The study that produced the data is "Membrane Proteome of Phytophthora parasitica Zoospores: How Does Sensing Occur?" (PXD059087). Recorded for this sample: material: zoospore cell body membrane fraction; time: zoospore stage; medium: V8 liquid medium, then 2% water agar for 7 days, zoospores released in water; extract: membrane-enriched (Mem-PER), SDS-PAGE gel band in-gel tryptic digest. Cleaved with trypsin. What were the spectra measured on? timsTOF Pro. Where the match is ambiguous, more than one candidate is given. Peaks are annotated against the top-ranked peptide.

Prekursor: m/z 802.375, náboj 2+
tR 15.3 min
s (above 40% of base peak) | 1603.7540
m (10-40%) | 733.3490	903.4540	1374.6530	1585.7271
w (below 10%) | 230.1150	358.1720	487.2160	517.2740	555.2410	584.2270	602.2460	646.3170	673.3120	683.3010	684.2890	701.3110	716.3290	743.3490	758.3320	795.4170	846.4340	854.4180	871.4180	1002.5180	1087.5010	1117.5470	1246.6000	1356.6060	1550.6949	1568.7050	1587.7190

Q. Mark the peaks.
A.
230.1150,b2
358.1720,b3
487.2160,b4
517.2740,y4
584.2270,b5-H2O
602.2460,b5
646.3170,y5
673.3120,a6
683.3010,b6-H2O
684.2890,b6-NH3
701.3110,b6
716.3290,y6-NH3
733.3490,y6
743.3490,y13-NH3(2+)
758.3320,b7
846.4340,y7
871.4180,b8
903.4540,y8
1002.5180,y9
1087.5010,b10
1117.5470,y10
1246.6000,y11
1374.6530,y12
1603.7540,prec

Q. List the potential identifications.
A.
* TQQEDVGISENEVR, probability 0.99

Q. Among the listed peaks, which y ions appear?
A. y4, y5, y6, y7, y8, y9, y10, y11 and y12.

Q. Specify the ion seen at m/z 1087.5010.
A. m/z 1087.5010 is labelled b10, which refers to the first 10 residues (TQQEDVGISE), charge 1+.

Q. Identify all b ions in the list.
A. b2, b3, b4, b5, b6, b7, b8 and b10.

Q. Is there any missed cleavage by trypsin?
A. No.